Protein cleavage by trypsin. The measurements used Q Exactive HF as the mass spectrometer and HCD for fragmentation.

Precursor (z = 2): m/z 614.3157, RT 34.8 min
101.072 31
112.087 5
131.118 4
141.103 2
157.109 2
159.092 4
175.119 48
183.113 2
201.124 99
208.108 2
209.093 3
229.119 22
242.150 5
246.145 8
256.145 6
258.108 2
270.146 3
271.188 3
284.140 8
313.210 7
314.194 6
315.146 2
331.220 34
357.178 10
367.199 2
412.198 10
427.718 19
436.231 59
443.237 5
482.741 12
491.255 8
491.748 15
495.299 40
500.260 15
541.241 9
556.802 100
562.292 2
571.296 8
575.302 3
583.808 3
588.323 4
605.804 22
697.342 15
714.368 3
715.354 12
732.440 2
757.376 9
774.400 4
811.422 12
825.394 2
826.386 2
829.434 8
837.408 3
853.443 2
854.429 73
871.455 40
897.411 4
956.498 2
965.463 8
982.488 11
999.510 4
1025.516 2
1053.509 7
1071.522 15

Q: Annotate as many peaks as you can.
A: 556.802 -> y(8)^2+, 201.124 -> a(2), 854.429 -> y(6)-NH3, 436.231 -> y(6)^2+, 175.119 -> y(1), 871.455 -> y(6), 331.220 -> y(2), 101.072 -> imm Q, 229.119 -> b(2), 605.804 -> precursor-NH3^2+, 427.718 -> y(6)-NH3^2+, 697.342 -> internal PWQER, 500.260 -> y(7)^2+, 491.748 -> y(7)-NH3^2+, 982.488 -> y(7)-NH3, 357.178 -> b(3), 412.198 -> internal QPW, 757.376 -> y(5)-NH3, 541.241 -> internal PWQE, 571.296 -> y(4)-NH3, 491.255 -> y(7)-H2O^2+, 284.140 -> internal PW, 1053.509 -> b(8), 313.210 -> y(2)-H2O, 314.194 -> y(2)-NH3, 256.145 -> internal PW-CO, 242.150 -> internal IQ, 112.087 -> imm R-NH3, 443.237 -> y(3)-NH3, 897.411 -> b(7), 159.092 -> imm W, 588.323 -> y(4), 999.510 -> y(7), 774.400 -> y(5), 1025.516 -> a(8), 315.146 -> internal WQ, 157.109 -> y(1)-H2O, 853.443 -> y(6)-H2O, 258.108 -> internal QE

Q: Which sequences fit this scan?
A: DIQPWQERR
ID confidence: very strong